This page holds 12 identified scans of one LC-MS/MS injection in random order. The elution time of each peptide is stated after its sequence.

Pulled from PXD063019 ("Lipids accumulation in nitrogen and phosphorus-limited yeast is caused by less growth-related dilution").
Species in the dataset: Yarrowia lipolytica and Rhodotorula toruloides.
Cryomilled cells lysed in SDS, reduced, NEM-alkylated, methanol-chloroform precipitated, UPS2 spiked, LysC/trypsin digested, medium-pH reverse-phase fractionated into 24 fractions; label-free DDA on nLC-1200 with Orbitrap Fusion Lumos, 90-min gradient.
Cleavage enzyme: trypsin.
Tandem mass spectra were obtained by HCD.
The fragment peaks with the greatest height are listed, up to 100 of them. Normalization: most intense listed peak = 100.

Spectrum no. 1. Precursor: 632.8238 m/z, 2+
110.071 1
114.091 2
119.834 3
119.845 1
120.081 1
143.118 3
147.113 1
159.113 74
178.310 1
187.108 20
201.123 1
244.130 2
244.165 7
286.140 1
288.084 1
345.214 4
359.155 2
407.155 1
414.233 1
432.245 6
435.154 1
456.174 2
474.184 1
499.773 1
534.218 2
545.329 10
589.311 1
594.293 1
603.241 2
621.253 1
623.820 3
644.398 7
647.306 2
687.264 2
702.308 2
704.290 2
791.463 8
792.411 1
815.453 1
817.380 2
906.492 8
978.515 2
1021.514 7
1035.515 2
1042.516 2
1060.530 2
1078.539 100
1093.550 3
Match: SVGDDFVLSTPK
Estimated probability: 0.99
Fragment assignments: 1078.54: y10, 159.11: a2, 187.11: b2, 545.33: y5, 791.46: y7, 906.49: y8, 1021.51: y9, 644.40: y6, 244.17: y2, 432.25: y4, 345.21: y3, 623.82: precursor-H2O 2+, 1060.53: y10-H2O, 244.13: b3, 603.24: b6-H2O, 456.17: b5-H2O, 359.16: b4, 702.31: b7-H2O, 288.08: int GDD, 201.12: int LS, 147.11: y1, 621.25: b6, 435.15: int GDDF, 589.31: y11 2+, 474.18: b5, 286.14: int STP, 414.23: y4-H2O, 120.08: F immonium
RT: 57.7 min

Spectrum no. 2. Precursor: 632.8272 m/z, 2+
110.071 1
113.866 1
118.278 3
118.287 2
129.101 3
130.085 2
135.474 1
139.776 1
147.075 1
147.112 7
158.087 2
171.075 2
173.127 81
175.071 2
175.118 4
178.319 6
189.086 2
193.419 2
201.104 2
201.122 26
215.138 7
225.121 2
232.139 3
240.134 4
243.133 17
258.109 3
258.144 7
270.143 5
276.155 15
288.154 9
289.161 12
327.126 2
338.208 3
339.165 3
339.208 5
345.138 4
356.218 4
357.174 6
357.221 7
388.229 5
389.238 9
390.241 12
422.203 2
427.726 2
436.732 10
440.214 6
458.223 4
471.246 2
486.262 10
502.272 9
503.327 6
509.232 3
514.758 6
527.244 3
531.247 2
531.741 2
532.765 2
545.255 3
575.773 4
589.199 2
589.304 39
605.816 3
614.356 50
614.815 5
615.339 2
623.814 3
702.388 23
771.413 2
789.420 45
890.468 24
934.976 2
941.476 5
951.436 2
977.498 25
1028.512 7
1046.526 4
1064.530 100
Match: SISSTSLSNVGGR
Estimated probability: 0.99
Fragment assignments: 1064.53: y11, 173.13: a2, 789.42: y8, 589.30: y6, 201.12: b2, 977.50: y10, 890.47: y9, 702.39: y7, 289.16: y3, 436.73: y9-H2O 2+, 288.15: b3, 502.27: y5, 357.17: b4-H2O, 388.23: y4, 270.14: b3-H2O, 175.12: y1, 1046.53: y11-H2O, 458.22: b5-H2O, 545.26: b6-H2O, 232.14: y2, 532.77: y11 2+, 175.07: int SS, 771.41: y8-H2O, 189.09: int ST, 171.08: int ST-H2O, 147.08: int SS-CO
RT: 36.6 min

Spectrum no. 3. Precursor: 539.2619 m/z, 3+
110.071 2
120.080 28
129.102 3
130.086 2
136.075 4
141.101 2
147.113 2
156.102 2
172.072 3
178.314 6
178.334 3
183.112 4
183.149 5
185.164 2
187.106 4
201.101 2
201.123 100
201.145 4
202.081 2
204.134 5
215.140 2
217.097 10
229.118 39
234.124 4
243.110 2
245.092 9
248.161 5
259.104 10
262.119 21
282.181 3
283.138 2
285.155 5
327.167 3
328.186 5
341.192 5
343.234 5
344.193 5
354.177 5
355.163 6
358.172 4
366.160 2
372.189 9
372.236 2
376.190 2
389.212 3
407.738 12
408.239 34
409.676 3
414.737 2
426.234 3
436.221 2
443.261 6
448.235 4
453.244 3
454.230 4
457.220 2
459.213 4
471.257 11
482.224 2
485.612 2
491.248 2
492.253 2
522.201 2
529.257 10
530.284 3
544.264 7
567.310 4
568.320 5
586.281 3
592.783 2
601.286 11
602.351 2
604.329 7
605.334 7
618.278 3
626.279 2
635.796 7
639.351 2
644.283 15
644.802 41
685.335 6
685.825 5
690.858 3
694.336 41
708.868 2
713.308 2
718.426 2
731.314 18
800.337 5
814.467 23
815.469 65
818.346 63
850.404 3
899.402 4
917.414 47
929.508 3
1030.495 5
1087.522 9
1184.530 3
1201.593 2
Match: DLVSNGLVSSDGMHGK
Estimated probability: 0.99
Fragment assignments: 201.12: a2, 818.35: y8, 917.41: y9, 644.80: y13 2+, 694.34: y14 2+, 229.12: b2, 731.31: y7, 644.28: y6, 601.29: y12 2+, 259.10: int SNG, 529.26: b5, 1087.52: b11, 372.19: int SNGL, 635.80: y13-H2O 2+, 544.26: y11 2+, 685.34: y14-H2O 2+, 204.13: y2, 1030.50: y10, 800.34: y8-H2O, 685.83: y14-NH3 2+, 285.16: int NGL, 328.19: b3, 341.19: y3, 358.17: int VSNG, 899.40: y9-H2O, 187.11: y2-NH3, 459.21: y9 2+, 129.10: y1-H2O, 586.28: b6, 409.68: y8 2+, 172.07: int NG, 1184.53: y12-NH3, 202.08: int SN, 147.11: y1, 713.31: y7-H2O, 110.07: H immonium, 130.09: y1-NH3, 366.16: y7 2+
RT: 47.8 min

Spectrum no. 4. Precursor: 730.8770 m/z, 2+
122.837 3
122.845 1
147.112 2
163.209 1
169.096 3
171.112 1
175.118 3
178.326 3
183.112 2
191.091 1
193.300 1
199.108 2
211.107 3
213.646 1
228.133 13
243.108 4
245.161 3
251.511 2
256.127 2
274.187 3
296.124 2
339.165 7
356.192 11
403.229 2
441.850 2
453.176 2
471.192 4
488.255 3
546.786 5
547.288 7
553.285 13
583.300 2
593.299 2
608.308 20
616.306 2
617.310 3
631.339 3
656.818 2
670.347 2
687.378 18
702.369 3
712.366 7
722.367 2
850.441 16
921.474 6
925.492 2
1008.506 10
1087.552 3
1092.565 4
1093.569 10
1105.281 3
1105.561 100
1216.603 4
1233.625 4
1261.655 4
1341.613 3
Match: LNQPSAYGNIEVR
Estimated probability: 0.99
Fragment assignments: 1105.56: y10, 608.31: y11-H2O 2+, 687.38: y6, 850.44: y7, 553.29: y10 2+, 228.13: b2, 356.19: b3, 1008.51: y9, 339.17: b3-NH3, 921.47: y8, 1233.63: y11, 243.11: int NQ, 1216.60: y11-NH3, 274.19: y2, 617.31: y11 2+, 175.12: y1, 211.11: b2-NH3, 1087.55: y10-H2O, 722.37: precursor-NH3 2+, 403.23: y3, 256.13: int PSA, 670.35: y6-NH3, 593.30: b6-H2O
RT: 44.8 min

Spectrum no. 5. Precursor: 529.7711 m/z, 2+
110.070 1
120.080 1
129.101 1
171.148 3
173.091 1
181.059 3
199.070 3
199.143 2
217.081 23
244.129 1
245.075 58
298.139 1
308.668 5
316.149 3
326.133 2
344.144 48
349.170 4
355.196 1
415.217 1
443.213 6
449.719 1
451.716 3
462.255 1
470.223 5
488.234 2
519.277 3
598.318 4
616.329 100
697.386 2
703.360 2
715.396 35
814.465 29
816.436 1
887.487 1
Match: DEVVPGLSDK
Estimated probability: 0.99
Fragment assignments: 616.33: y6, 245.08: b2, 344.14: b3, 715.40: y7, 814.47: y8, 217.08: a2, 443.21: b4, 308.67: y6 2+, 470.22: int PGLSD, 598.32: y6-H2O, 349.17: y3, 171.15: int VV-CO, 519.28: y5, 316.15: a3, 326.13: b3-H2O, 199.14: int VV, 697.39: y7-H2O, 462.26: y4, 355.20: int PGLS, 415.22: a4, 244.13: y2-H2O, 129.10: y1-H2O
RT: 45.8 min

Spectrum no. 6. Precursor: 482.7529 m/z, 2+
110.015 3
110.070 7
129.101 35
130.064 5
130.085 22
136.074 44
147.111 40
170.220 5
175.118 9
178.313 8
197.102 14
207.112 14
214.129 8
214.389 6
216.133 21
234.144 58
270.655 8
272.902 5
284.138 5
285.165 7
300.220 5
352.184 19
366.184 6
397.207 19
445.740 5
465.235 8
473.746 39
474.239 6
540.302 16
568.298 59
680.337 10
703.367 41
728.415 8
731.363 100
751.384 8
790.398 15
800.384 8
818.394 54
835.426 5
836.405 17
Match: GRAPWYSK
Estimated probability: 0.98
Fragment assignments: 731.36: b6, 568.30: b5, 234.14: y2, 818.39: b7, 136.07: Y immonium, 703.37: a6, 147.11: y1, 473.75: precursor-H2O 2+, 129.10: y1-H2O, 130.09: y1-NH3, 216.13: y2-H2O, 397.21: y3, 540.30: a5, 790.40: a7, 197.10: b2-NH3, 680.34: y5, 751.38: y6, 800.38: b7-H2O, 214.13: b2, 285.17: b3, 366.18: b6 2+, 474.24: precursor-NH3 2+, 284.14: int PW
RT: 24.6 min

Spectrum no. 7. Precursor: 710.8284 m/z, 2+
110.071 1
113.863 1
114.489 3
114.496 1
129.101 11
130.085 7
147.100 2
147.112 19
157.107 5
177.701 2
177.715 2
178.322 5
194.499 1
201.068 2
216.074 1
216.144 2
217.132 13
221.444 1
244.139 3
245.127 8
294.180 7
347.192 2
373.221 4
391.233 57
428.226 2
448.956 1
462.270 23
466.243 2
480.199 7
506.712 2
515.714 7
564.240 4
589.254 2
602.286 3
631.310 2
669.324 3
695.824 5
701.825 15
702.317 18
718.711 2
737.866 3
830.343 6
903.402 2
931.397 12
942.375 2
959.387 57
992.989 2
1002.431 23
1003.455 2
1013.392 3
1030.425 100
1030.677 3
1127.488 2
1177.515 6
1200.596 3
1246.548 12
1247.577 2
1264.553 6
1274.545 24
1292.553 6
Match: RSPSSSC[+125.0477]EAPFK
Estimated probability: 0.99
Fragment assignments: 1030.43: b9, 391.23: y3, 959.39: b8, 1274.55: b11, 462.27: y4, 1002.43: a9, 147.11: y1, 702.32: precursor-NH3 2+, 701.83: precursor-H2O 2+, 217.13: int PF-CO, 931.40: a8, 1246.55: y11-H2O, 129.10: y1-H2O, 245.13: int PF, 515.71: b9 2+, 294.18: y2, 480.20: b8 2+, 130.09: y1-NH3, 830.34: b7, 1264.55: y11, 1177.52: y10, 373.22: y3-H2O, 564.24: b10 2+, 602.29: b6, 244.14: b2, 1013.39: b9-NH3, 1127.49: b10, 428.23: b4, 506.71: b9-H2O 2+, 216.14: a2, 589.25: y10 2+
RT: 36.2 min

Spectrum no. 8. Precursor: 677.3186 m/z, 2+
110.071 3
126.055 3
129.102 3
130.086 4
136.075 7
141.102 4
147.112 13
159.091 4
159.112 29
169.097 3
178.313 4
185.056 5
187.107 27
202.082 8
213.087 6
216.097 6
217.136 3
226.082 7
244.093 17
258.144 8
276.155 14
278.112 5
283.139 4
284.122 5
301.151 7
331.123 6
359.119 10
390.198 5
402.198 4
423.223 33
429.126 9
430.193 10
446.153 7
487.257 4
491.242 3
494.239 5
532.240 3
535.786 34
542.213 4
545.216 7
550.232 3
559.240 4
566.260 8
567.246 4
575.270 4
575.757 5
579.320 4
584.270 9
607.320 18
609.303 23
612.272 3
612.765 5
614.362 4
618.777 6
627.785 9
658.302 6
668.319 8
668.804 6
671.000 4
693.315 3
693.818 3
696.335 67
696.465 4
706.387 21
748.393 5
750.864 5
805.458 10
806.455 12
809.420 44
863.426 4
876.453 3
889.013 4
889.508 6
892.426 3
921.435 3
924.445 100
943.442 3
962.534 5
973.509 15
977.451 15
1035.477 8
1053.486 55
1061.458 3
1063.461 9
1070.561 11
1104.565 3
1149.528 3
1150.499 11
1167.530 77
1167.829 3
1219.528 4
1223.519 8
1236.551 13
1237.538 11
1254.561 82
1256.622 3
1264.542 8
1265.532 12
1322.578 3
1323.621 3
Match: VSNEDLSWFEK
Estimated probability: 0.99
Fragment assignments: 924.45: y7, 1254.56: y10, 1167.53: y9, 696.34: y5, 1053.49: y8, 809.42: y6, 423.22: y3, 159.11: a2, 187.11: b2, 609.30: y4, 244.09: int NE, 276.16: y2, 147.11: y1, 1236.55: y10-H2O, 1237.54: y10-NH3, 1150.50: y9-NH3, 430.19: b4, 359.12: int NED, 627.79: y10 2+, 584.27: y9 2+, 258.14: y2-H2O, 1035.48: y8-H2O, 202.08: int SN, 668.32: precursor-H2O 2+, 226.08: int NE-H2O, 301.15: b3, 446.15: int SNED, 545.22: b5, 331.12: int SNE, 216.10: int NE-CO, 618.78: y10-H2O 2+, 658.30: b6, 668.80: precursor-NH3 2+, 575.76: y9-NH3 2+, 284.12: b3-NH3, 130.09: y1-NH3, 159.09: W immonium, 283.14: b3-H2O, 402.20: a4, 129.10: y1-H2O, 1149.53: y9-H2O, 169.10: b2-H2O, 550.23: int SWFE, 1061.46: b9-NH3
RT: 62.4 min

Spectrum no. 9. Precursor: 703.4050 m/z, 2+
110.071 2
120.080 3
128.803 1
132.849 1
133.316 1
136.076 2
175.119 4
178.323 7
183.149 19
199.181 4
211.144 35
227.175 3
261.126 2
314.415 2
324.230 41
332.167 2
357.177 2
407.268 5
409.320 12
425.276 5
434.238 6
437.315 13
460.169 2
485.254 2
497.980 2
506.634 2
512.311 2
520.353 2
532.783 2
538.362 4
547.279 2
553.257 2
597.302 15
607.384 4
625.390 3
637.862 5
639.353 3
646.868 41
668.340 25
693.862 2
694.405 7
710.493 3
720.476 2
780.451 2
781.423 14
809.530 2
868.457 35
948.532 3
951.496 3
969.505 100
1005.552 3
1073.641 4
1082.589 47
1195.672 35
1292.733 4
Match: LPLITSLAYSTAR
Estimated probability: 0.99
Fragment assignments: 969.51: y9, 1082.59: y10, 324.23: b3, 646.87: y12 2+, 211.14: b2, 868.46: y8, 1195.67: y11, 668.34: y6, 183.15: a2, 597.30: y5, 781.42: y7, 437.32: b4, 409.32: a4, 694.41: precursor-H2O 2+, 434.24: y4, 637.86: y12-H2O 2+, 425.28: int PLIT, 607.38: b6-H2O, 199.18: int LI-CO, 538.36: b5, 1292.73: y12, 175.12: y1, 227.18: int LI, 625.39: b6, 951.50: y9-H2O, 720.48: b7-H2O, 136.08: Y immonium, 512.31: int PLITS, 520.35: b5-H2O, 485.25: y9 2+
RT: 75.6 min

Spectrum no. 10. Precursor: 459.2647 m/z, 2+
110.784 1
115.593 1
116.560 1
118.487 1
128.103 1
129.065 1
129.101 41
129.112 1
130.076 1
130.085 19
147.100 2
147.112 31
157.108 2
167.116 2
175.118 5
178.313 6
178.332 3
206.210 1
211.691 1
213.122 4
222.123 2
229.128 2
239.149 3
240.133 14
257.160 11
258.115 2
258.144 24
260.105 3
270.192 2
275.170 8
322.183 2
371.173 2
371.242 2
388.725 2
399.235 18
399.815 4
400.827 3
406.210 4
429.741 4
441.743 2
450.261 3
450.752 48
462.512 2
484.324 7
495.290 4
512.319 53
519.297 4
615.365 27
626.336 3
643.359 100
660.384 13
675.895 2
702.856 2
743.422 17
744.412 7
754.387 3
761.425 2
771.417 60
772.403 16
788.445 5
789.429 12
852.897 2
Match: RLELMQK
Estimated probability: 0.99
Fragment assignments: 643.36: b5, 771.42: b6, 512.32: b4, 450.75: precursor-NH3 2+, 129.10: y1-H2O, 147.11: y1, 615.37: a5, 258.14: y2-NH3, 130.09: y1-NH3, 399.24: b3, 743.42: a6, 257.16: y2-H2O, 275.17: y2, 484.32: a4, 519.30: y4, 406.21: y3, 495.29: b4-NH3, 754.39: b6-NH3, 450.26: precursor-H2O 2+, 260.11: int MQ, 626.34: b5-NH3, 322.18: b5 2+, 761.43: y6, 270.19: b2, 371.24: a3, 129.11: a1
RT: 30.0 min

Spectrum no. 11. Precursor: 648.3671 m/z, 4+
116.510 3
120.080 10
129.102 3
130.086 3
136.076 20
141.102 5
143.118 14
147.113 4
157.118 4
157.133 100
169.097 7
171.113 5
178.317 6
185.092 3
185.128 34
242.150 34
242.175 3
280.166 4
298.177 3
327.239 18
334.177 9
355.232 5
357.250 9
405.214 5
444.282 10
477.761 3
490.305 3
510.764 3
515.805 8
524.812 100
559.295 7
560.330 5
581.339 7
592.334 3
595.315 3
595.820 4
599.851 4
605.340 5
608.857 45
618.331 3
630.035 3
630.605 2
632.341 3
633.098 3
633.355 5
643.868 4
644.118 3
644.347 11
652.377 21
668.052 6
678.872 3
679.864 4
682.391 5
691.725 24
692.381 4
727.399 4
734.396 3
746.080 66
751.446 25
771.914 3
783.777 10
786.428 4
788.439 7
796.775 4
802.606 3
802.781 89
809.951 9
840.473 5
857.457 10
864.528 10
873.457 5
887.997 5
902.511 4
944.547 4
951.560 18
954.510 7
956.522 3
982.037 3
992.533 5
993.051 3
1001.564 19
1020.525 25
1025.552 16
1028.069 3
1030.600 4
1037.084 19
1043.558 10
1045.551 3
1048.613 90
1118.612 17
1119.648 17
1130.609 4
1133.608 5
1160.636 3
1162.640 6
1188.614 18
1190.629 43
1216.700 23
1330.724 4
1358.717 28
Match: ALGLYANIRPASFPAPSLVAHSPLK
Estimated probability: 0.99
Fragment assignments: 524.81: y10 2+, 157.13: a2, 1048.61: y10, 802.78: y23 3+, 746.08: y21 3+, 608.86: y12 2+, 185.13: b2, 242.15: b3, 751.45: y7, 691.73: y20 3+, 1216.70: y12, 652.38: y6, 136.08: Y immonium, 1037.08: y20 2+, 1001.56: y19 2+, 951.56: y9, 327.24: a4, 1118.61: y21 2+, 1119.65: y11, 143.12: int LG-CO, 783.78: y22 3+, 120.08: F immonium, 444.28: y4, 864.53: y8, 809.95: y16 2+, 334.18: int GLY, 357.25: y3, 515.81: y10-H2O 2+, 581.34: y5, 169.10: int PA, 668.05: y19 3+, 888.00: y17 2+, 682.39: y13 2+, 840.47: y24 3+, 355.23: b4, 405.21: int GLYA, 560.33: y11 2+, 171.11: int LG, 141.10: int PA-CO, 605.34: b12-H2O 2+, 643.87: precursor-H2O 4+, 147.11: y1, 280.17: int PSL-H2O, 1030.60: y10-H2O, 944.55: y18 2+, 727.40: b14-H2O 2+, 599.85: y12-H2O 2+, 298.18: int PSL, 129.10: y1-H2O, 185.09: int PS, 630.04: y18 3+, 644.12: precursor-NH3 4+, 678.87: b13-H2O 2+, 592.33: y17 3+, 1028.07: y20-H2O 2+, 130.09: y1-NH3, 993.05: y19-NH3 2+, 630.61: y24 4+
RT: 76.6 min

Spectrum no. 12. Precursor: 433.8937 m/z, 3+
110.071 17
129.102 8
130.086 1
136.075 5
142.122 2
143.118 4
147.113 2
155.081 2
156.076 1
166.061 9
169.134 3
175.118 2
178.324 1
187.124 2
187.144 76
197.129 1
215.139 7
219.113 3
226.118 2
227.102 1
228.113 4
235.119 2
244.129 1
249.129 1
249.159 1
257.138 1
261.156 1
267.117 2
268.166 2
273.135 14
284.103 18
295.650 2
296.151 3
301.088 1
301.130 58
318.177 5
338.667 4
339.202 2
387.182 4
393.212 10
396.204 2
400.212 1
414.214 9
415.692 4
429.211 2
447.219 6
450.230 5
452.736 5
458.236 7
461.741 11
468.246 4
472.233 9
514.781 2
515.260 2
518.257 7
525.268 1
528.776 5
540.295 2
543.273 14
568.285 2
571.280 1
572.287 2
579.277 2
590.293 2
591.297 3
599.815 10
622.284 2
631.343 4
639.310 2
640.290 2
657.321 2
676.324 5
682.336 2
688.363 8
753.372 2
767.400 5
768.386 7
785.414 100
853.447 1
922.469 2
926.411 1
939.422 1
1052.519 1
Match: TLYHPGLAEGNK
Estimated probability: 0.99
Fragment assignments: 785.41: y8, 187.14: a2, 301.13: int YH, 110.07: H immonium, 273.14: int YH-CO, 543.27: y10 2+, 461.74: y9 2+, 599.82: y11 2+, 393.21: y8 2+, 414.21: int LYH, 688.36: y7, 129.10: y1-H2O, 518.26: y5, 215.14: b2, 768.39: y8-NH3, 447.22: y4, 318.18: y3, 136.08: Y immonium, 452.74: y9-H2O 2+, 767.40: y8-H2O, 631.34: y6, 468.25: int PGLAE, 591.30: y11-NH3 2+, 515.26: b4, 147.11: y1, 429.21: y4-H2O, 922.47: y9, 268.17: int PGL, 155.08: int PG, 339.20: int PGLA, 568.29: b11-H2O 2+, 235.12: int HP, 130.09: y1-NH3, 525.27: int PGLAEG, 261.16: y2, 197.13: b2-H2O, 249.13: b4-H2O 2+, 400.21: y11 3+, 244.13: y2-NH3
RT: 30.5 min